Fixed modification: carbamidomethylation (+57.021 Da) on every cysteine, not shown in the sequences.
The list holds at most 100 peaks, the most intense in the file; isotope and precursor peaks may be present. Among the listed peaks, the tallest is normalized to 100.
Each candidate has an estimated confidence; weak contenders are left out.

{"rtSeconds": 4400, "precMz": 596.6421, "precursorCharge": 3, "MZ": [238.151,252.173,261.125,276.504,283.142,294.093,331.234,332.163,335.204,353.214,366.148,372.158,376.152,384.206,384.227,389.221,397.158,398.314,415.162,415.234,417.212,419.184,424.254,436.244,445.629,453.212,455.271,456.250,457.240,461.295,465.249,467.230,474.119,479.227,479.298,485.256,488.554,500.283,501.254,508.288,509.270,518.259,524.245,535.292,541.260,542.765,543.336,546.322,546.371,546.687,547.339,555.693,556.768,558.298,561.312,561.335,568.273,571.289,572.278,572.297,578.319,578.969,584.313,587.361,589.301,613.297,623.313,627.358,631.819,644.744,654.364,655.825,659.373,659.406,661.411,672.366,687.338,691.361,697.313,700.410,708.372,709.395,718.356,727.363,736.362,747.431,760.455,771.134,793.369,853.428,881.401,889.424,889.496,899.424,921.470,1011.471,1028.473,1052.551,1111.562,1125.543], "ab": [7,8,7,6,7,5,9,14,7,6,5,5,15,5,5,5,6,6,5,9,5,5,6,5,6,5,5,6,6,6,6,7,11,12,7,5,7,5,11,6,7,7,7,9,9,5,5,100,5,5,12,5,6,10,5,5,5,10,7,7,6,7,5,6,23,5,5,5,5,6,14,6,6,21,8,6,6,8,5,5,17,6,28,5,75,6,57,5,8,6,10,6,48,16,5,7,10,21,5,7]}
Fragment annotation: 331.234 y3 +AIK, 546.322 y5 +SQ, 659.406 y6 +I, 760.455 y7 +T, 889.496 y8 +E, 1052.551 y9 +Y, 518.259 b4, 589.301 b5 +A, 736.362 b6 +F, 899.424 b7 +Y, 1028.473 b8 +E, 436.244 y8-H2O++, 353.214 b3-H2O, 571.289 b5-H2O, 572.278 b5-NH3, 672.366 b6-CH4SO, 718.356 b6-H2O, 613.297 b10-NH3++, 708.372 a6, 261.125 int(LM(ox)), 332.163 int(LM(ox)A), 366.148 int(M(ox)AF), 389.221 int(KLM(ox)), 479.227 int(LM(ox)AF), 572.297 b5-H2O iso1
Candidates, best first: {"EKLM(ox)AFYETISQAIK": "confident, 99%"}
Molecular formula: C81H130N18O25S; Calculated mass: 1786.9175 Da; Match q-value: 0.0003; Observed mass: 1786.904 Da

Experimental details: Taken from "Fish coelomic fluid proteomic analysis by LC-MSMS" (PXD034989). Digestion of the proteins employed trypsin. Instrument of acquisition: timsTOF Pro.